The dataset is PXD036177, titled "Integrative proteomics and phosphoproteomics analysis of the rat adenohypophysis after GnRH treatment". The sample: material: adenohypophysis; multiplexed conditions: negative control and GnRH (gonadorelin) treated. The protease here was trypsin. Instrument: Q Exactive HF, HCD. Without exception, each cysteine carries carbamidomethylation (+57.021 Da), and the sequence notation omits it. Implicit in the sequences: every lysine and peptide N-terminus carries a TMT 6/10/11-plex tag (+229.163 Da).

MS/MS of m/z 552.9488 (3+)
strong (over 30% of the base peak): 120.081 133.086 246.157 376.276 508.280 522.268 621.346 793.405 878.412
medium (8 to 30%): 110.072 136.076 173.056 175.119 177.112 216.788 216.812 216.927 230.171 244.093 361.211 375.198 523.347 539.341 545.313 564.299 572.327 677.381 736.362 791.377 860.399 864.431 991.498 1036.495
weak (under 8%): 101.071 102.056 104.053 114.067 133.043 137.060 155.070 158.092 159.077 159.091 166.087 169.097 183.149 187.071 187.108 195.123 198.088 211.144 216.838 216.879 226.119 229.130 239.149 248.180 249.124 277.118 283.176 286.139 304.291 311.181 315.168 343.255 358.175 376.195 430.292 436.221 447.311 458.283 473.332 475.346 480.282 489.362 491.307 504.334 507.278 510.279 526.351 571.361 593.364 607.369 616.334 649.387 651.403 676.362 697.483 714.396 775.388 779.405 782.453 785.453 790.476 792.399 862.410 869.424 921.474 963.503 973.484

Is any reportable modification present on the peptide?
No modification to report.

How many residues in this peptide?
Number of residues: 13.

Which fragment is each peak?
175.119 (y1), 246.157 (y2), 375.198 (y3), 522.268 (y4), 621.346 (y5), 736.362 (y6), 864.431 (y8), 361.211 (b1), 508.280 (b2), 793.405 (b5), 921.474 (b7), 1036.495 (b8), 158.092 (y1-NH3), 229.130 (y2-NH3), 358.175 (y3-NH3), 775.388 (b5-H2O), 480.282 (a2), 593.364 (a3), 159.077 (DA-CO internal), 173.056 (GD internal), 187.071 (DA internal), 244.093 (GDA internal), 249.124 (FE-CO internal), 277.118 (FE internal), 286.139 (LGD internal), 102.056 (immonium E), 104.053 (immonium M), 120.081 (immonium F), 230.171 (cleaved tag)

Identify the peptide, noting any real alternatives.
MFLGDAGDVFEAR - secure

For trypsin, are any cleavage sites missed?
No.

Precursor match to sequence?
The calculated value is m/z 552.9466, and the resulting error is +3.9 ppm.

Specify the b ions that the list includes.
b1, b2, b5, b7 and b8.

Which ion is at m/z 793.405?
The identity of the m/z 793.405 peak is b5: the first 5 residues (MFLGD), charge 1+.